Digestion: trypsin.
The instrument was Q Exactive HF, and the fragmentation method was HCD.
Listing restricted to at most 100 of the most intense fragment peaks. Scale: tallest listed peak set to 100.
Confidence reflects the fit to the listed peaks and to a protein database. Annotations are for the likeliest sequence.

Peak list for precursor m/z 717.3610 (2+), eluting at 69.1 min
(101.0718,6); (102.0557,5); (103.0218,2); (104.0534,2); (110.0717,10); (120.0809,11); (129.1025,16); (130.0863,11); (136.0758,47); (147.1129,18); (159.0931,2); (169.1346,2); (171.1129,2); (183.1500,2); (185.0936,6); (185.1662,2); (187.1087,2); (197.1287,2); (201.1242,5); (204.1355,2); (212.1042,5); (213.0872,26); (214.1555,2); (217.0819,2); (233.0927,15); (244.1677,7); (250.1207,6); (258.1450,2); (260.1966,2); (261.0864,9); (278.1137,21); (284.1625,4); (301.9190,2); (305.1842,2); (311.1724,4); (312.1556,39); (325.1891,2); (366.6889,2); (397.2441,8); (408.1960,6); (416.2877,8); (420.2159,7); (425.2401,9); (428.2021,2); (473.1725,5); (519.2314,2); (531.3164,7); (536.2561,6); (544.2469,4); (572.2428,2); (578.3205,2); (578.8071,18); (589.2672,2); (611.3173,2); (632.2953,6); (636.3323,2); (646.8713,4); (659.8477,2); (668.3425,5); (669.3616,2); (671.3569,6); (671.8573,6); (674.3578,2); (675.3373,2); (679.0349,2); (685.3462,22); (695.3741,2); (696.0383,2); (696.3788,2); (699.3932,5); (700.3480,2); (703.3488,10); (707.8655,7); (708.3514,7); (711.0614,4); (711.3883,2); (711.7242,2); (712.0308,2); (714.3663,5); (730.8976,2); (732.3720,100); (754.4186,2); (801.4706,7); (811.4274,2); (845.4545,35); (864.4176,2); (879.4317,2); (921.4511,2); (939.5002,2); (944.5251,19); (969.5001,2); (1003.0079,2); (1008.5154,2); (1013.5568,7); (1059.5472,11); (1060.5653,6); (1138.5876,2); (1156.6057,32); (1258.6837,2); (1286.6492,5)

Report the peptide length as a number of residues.
It has 13 residues.

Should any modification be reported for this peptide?
Yes. Modification(s): deamidation on N4.

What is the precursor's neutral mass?
1432.707 Da, calculated as (m/z − 1.00728) × 2.

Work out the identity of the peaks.
147.11: y(1) +K
204.14: y(2) +G
305.18: y(3) +T
408.20: y(4) +C
536.26: y(5) +Q
732.37: y(7) +PV
366.69: y(7)++
845.45: y(8) +L
944.53: y(9) +V
1059.55: y(10) +N[+0.9840]
1156.61: y(11) +P
578.81: y(11)++
278.11: b(2) +YN
589.27: b(5) +PN[+0.9840]V
129.10: y(1)-H2O
130.09: y(1)-NH3
187.11: y(2)-NH3
519.23: y(5)-NH3
714.37: y(7)-H2O
1138.59: y(11)-H2O
261.09: b(2)-NH3
473.17: b(4)-NH3
572.24: b(5)-NH3
1008.52: b(9)-H2O
250.12: a(2)
708.35: parent-H2O++
169.13: internal PV-CO
185.09: internal PN[+0.9840]-CO
197.13: internal PV
212.10: internal NP
213.09: internal PN[+0.9840]
312.16: internal PN[+0.9840]V
325.19: internal PVQ
425.24: internal PN[+0.9840]VL
101.07: imm. Q
136.08: imm. Y

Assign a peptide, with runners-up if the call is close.
YNPN[+0.9840]VLPVQCTGK, probability 0.99

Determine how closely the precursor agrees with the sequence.
Theory gives m/z 717.3583; the error is then +3.8 ppm.

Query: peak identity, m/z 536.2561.
At m/z 536.2561 the ion is y(5), which denotes the last 5 residues (QCTGK), charge 1+.

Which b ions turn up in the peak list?
b2 and b5.